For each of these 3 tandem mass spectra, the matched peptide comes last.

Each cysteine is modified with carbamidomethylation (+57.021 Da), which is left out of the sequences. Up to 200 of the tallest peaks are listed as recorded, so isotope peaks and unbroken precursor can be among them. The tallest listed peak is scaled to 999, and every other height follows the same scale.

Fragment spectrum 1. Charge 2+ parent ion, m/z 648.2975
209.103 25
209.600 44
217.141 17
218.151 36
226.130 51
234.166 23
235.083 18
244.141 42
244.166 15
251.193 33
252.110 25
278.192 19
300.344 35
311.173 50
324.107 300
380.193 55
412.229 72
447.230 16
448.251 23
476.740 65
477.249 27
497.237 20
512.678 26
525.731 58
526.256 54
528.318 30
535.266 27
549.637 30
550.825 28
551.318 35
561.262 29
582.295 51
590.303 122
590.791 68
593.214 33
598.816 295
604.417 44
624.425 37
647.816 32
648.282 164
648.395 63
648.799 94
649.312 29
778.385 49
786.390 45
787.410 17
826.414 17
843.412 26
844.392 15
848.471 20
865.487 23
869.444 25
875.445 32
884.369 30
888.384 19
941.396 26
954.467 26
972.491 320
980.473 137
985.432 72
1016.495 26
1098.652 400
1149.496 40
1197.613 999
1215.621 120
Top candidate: RS(+79.97)PPPGPDGHAK
How sure: 0.99
Formula: C52H83N18O19P
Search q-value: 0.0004
Source protein: tRNA (guanine-N(7)-)-methyltransferase non-catalytic subunit WDR4 (WDR4, P57081)
Assignments: y2 = 218.151, y4 = 412.229, y8 = 778.385, y9 = 875.445, y10 = 972.491, b2 = 324.107, b8 = 884.369, b9 = 941.396, b11 = 1149.496, b2-H3PO4 = 226.130, b8-H3PO4 = 786.390, b9-H3PO4 = 843.412, b10-H3PO4 = 980.473, b11-H3PO4++ = 526.256

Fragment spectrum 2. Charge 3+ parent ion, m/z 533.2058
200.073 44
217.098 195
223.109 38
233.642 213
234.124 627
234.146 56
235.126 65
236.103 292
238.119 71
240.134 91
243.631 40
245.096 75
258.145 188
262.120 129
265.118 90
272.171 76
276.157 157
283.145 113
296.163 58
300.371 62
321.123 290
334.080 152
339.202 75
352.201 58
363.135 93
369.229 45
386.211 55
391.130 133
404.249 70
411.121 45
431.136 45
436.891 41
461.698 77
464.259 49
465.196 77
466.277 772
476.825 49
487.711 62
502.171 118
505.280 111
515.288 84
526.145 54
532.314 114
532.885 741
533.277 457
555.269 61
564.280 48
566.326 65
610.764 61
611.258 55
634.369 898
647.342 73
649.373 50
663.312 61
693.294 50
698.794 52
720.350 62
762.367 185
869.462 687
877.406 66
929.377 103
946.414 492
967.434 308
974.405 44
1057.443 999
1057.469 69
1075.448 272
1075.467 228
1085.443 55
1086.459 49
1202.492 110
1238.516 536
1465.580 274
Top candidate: NFYES(+79.97)DDDQKEK
How sure: 0.90
Not ruled out: NFY(+79.97)ESDDDQKEK 0.05
Same sequence; the site is what is uncertain.
Formula: C64H93N16O30P
Source protein: AP-3 complex subunit beta-1 (AP3B1, O00203)
Assignments for the leading candidate: y2 = 276.157, y3 = 404.249, y5 = 647.342, y6 = 762.367, y7 = 877.406, b2 = 262.120, y2-H2O = 258.145, y4-NH3 = 515.288, y8-H3PO4 = 946.414, y9-H3PO4 = 1075.448, y10-H3PO4 = 1238.516, y11-H2O = 1465.580, y11-H3PO4++ = 693.294, b2-NH3 = 245.096, a2 = 234.124, a2 M+1 = 235.126

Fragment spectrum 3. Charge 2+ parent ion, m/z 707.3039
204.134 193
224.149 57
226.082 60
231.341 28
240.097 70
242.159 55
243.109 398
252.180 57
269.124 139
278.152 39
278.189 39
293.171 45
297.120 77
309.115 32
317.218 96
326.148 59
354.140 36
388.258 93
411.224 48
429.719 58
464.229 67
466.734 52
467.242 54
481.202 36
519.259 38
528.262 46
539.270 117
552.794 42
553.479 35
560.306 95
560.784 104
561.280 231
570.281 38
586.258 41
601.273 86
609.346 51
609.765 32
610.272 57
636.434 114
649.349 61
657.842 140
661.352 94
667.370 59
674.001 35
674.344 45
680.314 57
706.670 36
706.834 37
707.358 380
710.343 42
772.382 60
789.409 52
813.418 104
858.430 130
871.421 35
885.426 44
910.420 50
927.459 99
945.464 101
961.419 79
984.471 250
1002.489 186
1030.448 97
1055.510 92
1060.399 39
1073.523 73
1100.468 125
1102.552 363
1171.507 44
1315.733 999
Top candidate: GNAAGSS(+79.97)QTGDALGK
How sure: 0.95
Formula: C52H89N18O26P
Source protein: Transcription factor 12 (TCF12, Q99081)
Assignments: y2 = 204.134, y3 = 317.218, y4 = 388.258, y6 = 560.306, y7 = 661.352, y8 = 789.409, y11 = 1100.468, y12 = 1171.507, y12++ = 586.258, b3 = 243.109, y8-NH3 = 772.382, y9-H3PO4 = 858.430, y9-H3PO4++ = 429.719, y10-H3PO4 = 945.464, y11-H3PO4 = 1002.489, y12-H3PO4 = 1073.523, b3-NH3 = 226.082, b4-NH3 = 297.120, b5-NH3 = 354.140

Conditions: Species: Homo sapiens. The digest was prepared with trypsin. Instrument = Q Exactive HF-X. Note that fragments of known charge are reported as if singly charged.